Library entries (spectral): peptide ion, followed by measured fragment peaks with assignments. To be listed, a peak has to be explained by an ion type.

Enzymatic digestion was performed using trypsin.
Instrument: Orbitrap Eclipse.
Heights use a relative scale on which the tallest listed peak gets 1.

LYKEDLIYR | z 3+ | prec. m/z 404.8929
86.096 0.55 = immonium L/I
136.075 0.46 = immonium Y
175.119 0.36 = y1
249.160 0.24 = a2
292.166 0.15 = int. YK
321.156 0.16 = y2-NH3
325.163 0.09 = b5 2+
338.183 1.00 = y2
451.267 0.61 = y3
460.249 0.15 = y7-NH3 2+
468.761 0.34 = y7 2+
550.293 0.20 = y8 2+
564.350 0.22 = y4
649.320 0.21 = b5
679.378 0.28 = y5
762.403 0.12 = b6
808.420 0.96 = y6
ID confidence: 0.99

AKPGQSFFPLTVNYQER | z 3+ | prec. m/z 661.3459
120.080 0.25 = immonium F
200.139 0.23 = b2
283.140 0.18 = int. PGQ
432.221 0.15 = y3
517.240 0.11 = int. PGQSF
560.293 0.44 = y9 2+
595.284 0.27 = y4
664.308 0.15 = int. PGQSFF
709.327 1.00 = y5
808.396 0.49 = y6
863.441 0.46 = b8
909.442 0.69 = y7
1022.529 0.19 = y8
1073.578 0.20 = b10
1119.580 0.26 = y9
1174.631 0.13 = b11
ID confidence: 0.99

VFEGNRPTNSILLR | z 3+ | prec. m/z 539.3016
120.081 0.16 = immonium F
175.119 0.04 = y1
219.149 0.33 = a2
247.144 0.14 = b2
249.123 0.02 = int. FE-CO
277.118 0.02 = int. FE
401.288 0.02 = y3
506.279 0.03 = y13 3+
592.346 0.03 = y10 2+
620.859 0.33 = y11 2+
676.374 0.05 = y12-H2O 2+
676.874 0.06 = y12-NH3 2+
685.380 1.00 = y12 2+
758.914 0.46 = y13 2+
913.545 0.02 = y8
ID confidence: 0.99

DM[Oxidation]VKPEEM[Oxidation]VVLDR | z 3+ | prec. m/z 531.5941
175.119 0.23 = y1
263.070 0.44 = b2
362.138 0.21 = b3
403.231 0.72 = y3
496.708 0.58 = b8 2+
502.299 1.00 = y4
510.261 0.77 = precursor-CH4SO 3+
510.595 0.99 = precursor-CH4SO 3+ M+1
601.367 0.64 = y5
616.322 0.21 = y10 2+
665.857 0.45 = y11 2+
845.367 0.28 = b7
992.401 0.21 = b8
ID confidence: 0.99